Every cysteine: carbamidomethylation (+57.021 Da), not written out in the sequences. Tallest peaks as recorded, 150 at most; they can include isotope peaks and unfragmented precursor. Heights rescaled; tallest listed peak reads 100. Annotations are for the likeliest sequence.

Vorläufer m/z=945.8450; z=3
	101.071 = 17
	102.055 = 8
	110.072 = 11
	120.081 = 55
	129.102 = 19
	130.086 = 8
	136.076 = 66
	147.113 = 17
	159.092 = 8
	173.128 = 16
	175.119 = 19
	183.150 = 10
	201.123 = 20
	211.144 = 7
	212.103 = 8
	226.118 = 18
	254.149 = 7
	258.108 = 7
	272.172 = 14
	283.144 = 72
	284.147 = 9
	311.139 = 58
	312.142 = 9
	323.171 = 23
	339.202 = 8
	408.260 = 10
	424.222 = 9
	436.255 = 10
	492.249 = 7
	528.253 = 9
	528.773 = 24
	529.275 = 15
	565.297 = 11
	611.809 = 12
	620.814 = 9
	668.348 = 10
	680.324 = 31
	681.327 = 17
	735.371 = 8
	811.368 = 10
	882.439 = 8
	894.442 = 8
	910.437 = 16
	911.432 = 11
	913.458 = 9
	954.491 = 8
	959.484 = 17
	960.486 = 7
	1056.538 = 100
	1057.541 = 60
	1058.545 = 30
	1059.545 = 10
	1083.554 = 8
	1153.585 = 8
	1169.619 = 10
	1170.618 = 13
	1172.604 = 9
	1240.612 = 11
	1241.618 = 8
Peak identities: 101.071 = Imm-Q, 102.055 = Imm-E, 120.081 = Imm-F, 129.102 = y1-H2O, 130.086 = y1-NH3, 136.076 = Imm-Y, 147.113 = y1, 173.128 = LS-CO internal, 183.150 = LP-CO internal, 201.123 = LS internal, 211.144 = LP internal, 226.118 = PQ internal, 283.144 = a2, 284.147 = a2 M+1, 311.139 = b2, 312.142 = b2 M+1, 323.171 = PPQ internal, 339.202 = PQI internal, 424.222 = b3, 436.255 = LPPQ internal, 492.249 = y4, 528.773 = y9++, 529.275 = y9++ M+1, 565.297 = PPQIE internal, 611.809 = b11-H2O++, 620.814 = b11++, 668.348 = b12-H2O++, 680.324 = PPQIED internal, 681.327 = PPQIED internal M+1, 954.491 = b8, 959.484 = y8, 960.486 = y8 M+1, 1056.538 = y9, 1057.541 = y9 M+1, 1058.545 = y9 M+2, 1059.545 = y9 M+3, 1153.585 = b10, 1169.619 = y10, 1170.618 = y10 M+1, 1240.612 = b11, 1241.618 = b11 M+1
Putative peptide: YFLSSDKLQASLLSILPPQIEDMVK
Certainty: 0.90
Modified residues: none; Elemental formula: C130H211N29O39S; Calculated monoisotopic mass: 2834.5140 Da; Explained intensity: 83%; Observed mass: 2834.513 Da; Residues the ladder does not order: Y1-F2, S4-L8, Q9-A10, L12-I15, P18-E21, D22-V24

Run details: Origin (species): Rattus norvegicus. Recorded for this sample: method: nanoLC-MS/MS, data-dependent acquisition, label-free. The peptides result from digestion with trypsin.